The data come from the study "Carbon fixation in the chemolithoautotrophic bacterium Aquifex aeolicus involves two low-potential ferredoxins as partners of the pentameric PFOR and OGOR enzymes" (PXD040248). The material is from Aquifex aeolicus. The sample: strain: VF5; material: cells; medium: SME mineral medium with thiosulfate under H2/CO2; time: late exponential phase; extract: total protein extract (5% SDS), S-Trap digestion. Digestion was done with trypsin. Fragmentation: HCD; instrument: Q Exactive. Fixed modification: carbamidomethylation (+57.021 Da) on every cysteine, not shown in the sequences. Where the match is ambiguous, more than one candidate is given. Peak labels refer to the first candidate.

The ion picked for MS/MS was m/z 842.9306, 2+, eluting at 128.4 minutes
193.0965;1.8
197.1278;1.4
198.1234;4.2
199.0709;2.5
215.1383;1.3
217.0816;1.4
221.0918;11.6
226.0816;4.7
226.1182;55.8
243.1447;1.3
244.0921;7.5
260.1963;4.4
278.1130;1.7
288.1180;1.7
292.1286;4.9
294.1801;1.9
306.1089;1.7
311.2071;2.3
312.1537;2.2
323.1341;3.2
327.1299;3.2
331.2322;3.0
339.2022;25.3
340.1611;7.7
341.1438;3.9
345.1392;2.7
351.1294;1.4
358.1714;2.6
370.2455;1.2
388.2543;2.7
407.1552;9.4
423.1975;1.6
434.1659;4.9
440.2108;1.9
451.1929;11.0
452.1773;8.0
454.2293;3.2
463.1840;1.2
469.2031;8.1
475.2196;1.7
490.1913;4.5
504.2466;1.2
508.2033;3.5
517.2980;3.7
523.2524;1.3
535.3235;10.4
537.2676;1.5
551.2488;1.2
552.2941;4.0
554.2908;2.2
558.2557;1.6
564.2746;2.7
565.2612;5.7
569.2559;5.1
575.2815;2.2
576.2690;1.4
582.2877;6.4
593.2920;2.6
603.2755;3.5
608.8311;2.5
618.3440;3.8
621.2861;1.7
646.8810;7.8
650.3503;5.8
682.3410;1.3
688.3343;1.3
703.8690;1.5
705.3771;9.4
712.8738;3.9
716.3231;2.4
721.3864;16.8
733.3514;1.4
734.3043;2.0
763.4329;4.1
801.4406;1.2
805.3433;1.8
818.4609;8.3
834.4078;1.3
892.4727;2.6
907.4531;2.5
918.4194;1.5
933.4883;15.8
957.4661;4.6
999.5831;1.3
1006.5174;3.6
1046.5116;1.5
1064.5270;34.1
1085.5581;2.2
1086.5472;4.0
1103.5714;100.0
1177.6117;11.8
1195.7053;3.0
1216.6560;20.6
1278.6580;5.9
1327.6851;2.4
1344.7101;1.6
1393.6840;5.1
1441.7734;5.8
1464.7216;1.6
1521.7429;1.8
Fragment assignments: int. PQ-CO = 198.1234 | b2-H2O = 226.0816 | int. PQ = 226.1182 | b2 = 244.0921 | y2 = 260.1963 | b3-H2O = 323.1341 | int. PQL = 339.2022 | int. NPQ = 340.1611 | b3 = 341.1438 | y3-H2O = 370.2455 | y3 = 388.2543 | b4-H2O = 451.1929 | b4-NH3 = 452.1773 | int. LPNE = 454.2293 | b4 = 469.2031 | int. LDFQ = 504.2466 | y4 = 535.3235 | y9²⁺ = 552.2941 | a5 = 554.2908 | b5-H2O = 564.2746 | b5-NH3 = 565.2612 | int. PNELD = 569.2559 | b5 = 582.2877 | y10²⁺ = 608.8311 | y5 = 650.3503 | y12-NH3²⁺ = 712.8738 | int. PNELDF = 716.3231 | y12²⁺ = 721.3864 | y6 = 763.4329 | prec-NH3²⁺ = 834.4078 | y7 = 892.4727 | y8 = 1006.5174 | y9-H2O = 1085.5581 | y9-NH3 = 1086.5472 | y9 = 1103.5714 | y10 = 1216.6560 | y11-NH3 = 1327.6851 | y11 = 1344.7101 | y12 = 1441.7734
Proposed peptides: {"ENPQLPNELDFQLK": 0.99}
Modified residues: none; Theoretical neutral mass: 1683.8468 Da; Share of listed intensity explained: 62%; Bonds covered: 11 of 13; Protein's organism: Aquifex aeolicus; Peptide ends: one end was not made by the enzyme; Residues whose order the peaks leave open: E1-N2, L13-K14